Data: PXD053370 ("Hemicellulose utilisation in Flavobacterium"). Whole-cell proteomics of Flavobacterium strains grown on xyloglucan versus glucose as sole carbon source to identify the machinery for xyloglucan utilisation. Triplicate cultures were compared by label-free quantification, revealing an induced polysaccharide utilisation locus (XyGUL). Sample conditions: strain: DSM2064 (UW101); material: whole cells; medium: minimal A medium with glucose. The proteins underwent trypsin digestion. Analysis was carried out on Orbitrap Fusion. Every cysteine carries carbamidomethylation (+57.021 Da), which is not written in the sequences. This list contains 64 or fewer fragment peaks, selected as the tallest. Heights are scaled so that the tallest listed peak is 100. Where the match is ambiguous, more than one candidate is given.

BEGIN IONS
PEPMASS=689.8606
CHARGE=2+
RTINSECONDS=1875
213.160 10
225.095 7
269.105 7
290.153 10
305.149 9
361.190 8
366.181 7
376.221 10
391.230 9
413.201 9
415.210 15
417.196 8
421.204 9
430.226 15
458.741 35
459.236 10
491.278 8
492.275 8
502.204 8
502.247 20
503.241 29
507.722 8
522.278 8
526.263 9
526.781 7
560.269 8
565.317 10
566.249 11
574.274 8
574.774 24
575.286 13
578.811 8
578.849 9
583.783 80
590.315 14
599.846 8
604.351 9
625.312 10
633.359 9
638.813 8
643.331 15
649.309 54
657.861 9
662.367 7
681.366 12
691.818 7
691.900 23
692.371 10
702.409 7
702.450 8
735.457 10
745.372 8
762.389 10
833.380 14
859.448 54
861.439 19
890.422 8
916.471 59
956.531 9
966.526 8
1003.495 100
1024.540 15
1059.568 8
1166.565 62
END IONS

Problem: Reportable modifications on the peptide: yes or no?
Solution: None to report.

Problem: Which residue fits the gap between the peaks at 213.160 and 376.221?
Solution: Difference 163.061, in line with tyrosine (Y) (residue mass 163.063).

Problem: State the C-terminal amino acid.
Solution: K (lysine).

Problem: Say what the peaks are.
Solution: 213.160 b2, 225.095 int SH, 269.105 int HM, 376.221 b3, 415.210 y3, 430.226 y7^2, 458.741 y8^2, 502.247 y4, 574.774 y10-H2O^2, 583.783 y10^2, 649.309 y5, 745.372 y6-NH3, 762.389 y6, 859.448 y7, 916.471 y8, 1003.495 y9, 1166.565 y10

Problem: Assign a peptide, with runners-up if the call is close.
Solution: LVYSGPIFSHMK
ID confidence: very strong
Runners-up: none in contention